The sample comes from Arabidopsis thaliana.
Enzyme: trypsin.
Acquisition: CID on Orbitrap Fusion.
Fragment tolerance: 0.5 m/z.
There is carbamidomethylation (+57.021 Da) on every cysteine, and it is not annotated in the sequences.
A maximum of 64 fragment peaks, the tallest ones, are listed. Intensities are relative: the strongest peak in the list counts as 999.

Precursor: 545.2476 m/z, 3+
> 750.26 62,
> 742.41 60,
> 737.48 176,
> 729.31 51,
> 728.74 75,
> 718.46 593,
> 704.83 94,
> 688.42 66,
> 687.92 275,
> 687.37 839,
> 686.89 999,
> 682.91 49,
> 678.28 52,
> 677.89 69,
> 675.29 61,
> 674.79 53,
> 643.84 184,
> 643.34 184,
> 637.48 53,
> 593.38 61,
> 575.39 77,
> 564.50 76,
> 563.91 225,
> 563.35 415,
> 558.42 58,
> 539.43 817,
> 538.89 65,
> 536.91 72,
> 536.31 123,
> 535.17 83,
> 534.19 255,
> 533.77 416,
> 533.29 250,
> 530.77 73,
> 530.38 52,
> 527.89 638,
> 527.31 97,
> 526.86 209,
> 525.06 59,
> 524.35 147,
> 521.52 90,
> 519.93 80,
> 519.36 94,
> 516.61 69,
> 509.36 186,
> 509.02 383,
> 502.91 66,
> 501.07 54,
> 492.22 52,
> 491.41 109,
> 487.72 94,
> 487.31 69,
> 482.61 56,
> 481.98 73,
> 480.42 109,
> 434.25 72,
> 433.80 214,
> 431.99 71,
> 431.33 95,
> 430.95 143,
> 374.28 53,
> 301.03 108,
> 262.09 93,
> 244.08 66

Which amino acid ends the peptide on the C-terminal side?
Arginine, symbol R.

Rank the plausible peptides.
1. CTSCGSDFGAFIRR | 0.99

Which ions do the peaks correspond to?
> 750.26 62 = ?,
> 742.41 60 = ?,
> 737.48 176 = y13++,
> 729.31 51 = ?,
> 728.74 75 = ?,
> 718.46 593 = ?,
> 704.83 94 = ?,
> 688.42 66 = ?,
> 687.92 275 = ?,
> 687.37 839 = ?,
> 686.89 999 = y12++,
> 682.91 49 = ?,
> 678.28 52 = ?,
> 677.89 69 = ?,
> 675.29 61 = ?,
> 674.79 53 = ?,
> 643.84 184 = ?,
> 643.34 184 = y11++ or b12-H2O++,
> 637.48 53 = ?,
> 593.38 61 = ?,
> 575.39 77 = ?,
> 564.50 76 = ?,
> 563.91 225 = ?,
> 563.35 415 = y10++,
> 558.42 58 = ?,
> 539.43 817 = precursor-H2O+++,
> 538.89 65 = ?,
> 536.91 72 = ?,
> 536.31 123 = ?,
> 535.17 83 = ?,
> 534.19 255 = ?,
> 533.77 416 = ?,
> 533.29 250 = ?,
> 530.77 73 = ?,
> 530.38 52 = ?,
> 527.89 638 = ?,
> 527.31 97 = ?,
> 526.86 209 = ?,
> 525.06 59 = ?,
> 524.35 147 = ?,
> 521.52 90 = ?,
> 519.93 80 = ?,
> 519.36 94 = ?,
> 516.61 69 = ?,
> 509.36 186 = ?,
> 509.02 383 = b4,
> 502.91 66 = ?,
> 501.07 54 = ?,
> 492.22 52 = ?,
> 491.41 109 = y8++,
> 487.72 94 = ?,
> 487.31 69 = ?,
> 482.61 56 = ?,
> 481.98 73 = ?,
> 480.42 109 = ?,
> 434.25 72 = ?,
> 433.80 214 = y7++,
> 431.99 71 = ?,
> 431.33 95 = ?,
> 430.95 143 = ?,
> 374.28 53 = ?,
> 301.03 108 = ?,
> 262.09 93 = b2,
> 244.08 66 = b2-H2O